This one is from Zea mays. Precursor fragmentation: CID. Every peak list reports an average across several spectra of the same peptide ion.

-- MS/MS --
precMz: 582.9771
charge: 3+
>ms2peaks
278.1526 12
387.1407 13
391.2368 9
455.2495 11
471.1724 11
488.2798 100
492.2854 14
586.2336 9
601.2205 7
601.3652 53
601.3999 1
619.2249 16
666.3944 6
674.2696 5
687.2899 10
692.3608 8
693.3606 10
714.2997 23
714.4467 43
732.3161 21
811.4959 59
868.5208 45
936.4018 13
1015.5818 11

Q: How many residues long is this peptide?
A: Number of residues: 15.

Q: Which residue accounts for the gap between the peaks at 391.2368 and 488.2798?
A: The residue mass of proline (P) is 97.0528, which matches the gap of 97.0430.

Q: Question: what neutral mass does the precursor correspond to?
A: Result 1745.909 Da; calc: (m/z − 1.00728) × 3.

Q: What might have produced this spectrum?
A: IMQEETFGPIIPIMK, probability 0.99

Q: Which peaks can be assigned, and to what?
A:
488.2798  y4
811.4959  y7
601.3652  y5
868.5208  y8
714.4467  y6
714.2997  b6-18
732.3161  b6
387.1407  internal QEE
936.4018  b8
278.1526  y2
1015.5818  y9
391.2368  y3

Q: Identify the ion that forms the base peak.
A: The signal at m/z 488.2798 is annotated y4: the last 4 residues (PIMK), charge 1+.

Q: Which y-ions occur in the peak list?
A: y2, y3, y4, y5, y6, y7, y8 and y9.

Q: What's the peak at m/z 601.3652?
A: The peak at m/z 601.3652 comes from y5, that is, the last 5 residues (IPIMK), charge 1+.

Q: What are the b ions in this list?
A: b6 and b8.